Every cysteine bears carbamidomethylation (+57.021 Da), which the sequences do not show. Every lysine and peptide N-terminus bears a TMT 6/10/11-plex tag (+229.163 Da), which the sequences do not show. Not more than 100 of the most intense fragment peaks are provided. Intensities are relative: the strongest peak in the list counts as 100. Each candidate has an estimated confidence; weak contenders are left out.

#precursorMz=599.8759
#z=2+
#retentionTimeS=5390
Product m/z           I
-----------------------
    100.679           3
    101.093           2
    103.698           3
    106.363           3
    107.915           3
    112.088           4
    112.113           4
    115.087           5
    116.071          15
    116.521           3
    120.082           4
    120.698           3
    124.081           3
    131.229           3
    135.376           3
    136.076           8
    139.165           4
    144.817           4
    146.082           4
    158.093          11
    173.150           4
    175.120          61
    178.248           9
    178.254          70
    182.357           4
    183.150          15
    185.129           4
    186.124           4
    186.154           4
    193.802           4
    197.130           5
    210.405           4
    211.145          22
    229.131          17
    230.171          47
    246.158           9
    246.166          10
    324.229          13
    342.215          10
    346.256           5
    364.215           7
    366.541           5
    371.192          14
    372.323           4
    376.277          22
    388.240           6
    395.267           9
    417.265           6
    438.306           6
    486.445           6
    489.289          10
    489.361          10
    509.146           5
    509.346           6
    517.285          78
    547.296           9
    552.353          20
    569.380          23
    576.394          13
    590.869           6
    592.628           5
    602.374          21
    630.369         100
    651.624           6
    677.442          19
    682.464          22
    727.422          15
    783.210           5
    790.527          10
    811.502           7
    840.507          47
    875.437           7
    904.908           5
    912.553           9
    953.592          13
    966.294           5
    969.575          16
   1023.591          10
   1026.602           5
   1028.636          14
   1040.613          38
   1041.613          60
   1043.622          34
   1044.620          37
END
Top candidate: GTEIPLLAR
Est. probability: 99%
Modified residues: only the fixed ones; Calculated mass: 1197.7284 Da; Intensity explained: 47%; Backbone bonds with an ion: 8 of 8; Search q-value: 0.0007; From protein: Metal dependent phosphohydrolase (Dhaf_4085, B8FT78); Precursor neutral mass: 1197.737 Da
Peak identities: 630.369 (b4) | 517.285 (b3) | 175.120 (y1) | 230.171 (whole tag) | 840.507 (b6) | 569.380 (y5) | 682.464 (y6) | 602.374 (a4) | 552.353 (y5-NH3) | 229.131 (y2-NH3) | 727.422 (b5) | 324.229 (IPL internal) | 953.592 (b7) | 158.093 (y1-NH3) | 489.289 (a3) | 342.215 (y3-NH3) | 395.267 (PLLA internal) | 912.553 (y8) | 246.158 (y2) | 811.502 (y7) | 590.869 (parent-H2O++) | 388.240 (b2) | 112.088 (imm R-NH3)

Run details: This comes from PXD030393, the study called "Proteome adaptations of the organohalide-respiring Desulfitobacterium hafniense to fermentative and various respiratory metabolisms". Source species: Desulfitobacterium hafniense DCB-2. Sample conditions: strain: DCB-2; material: cells; extract: OFF-Gel peptide fraction; fraction: 08. The peptides come from proteins digested with trypsin. MS instrument: Orbitrap Fusion Lumos | fragmentation: HCD.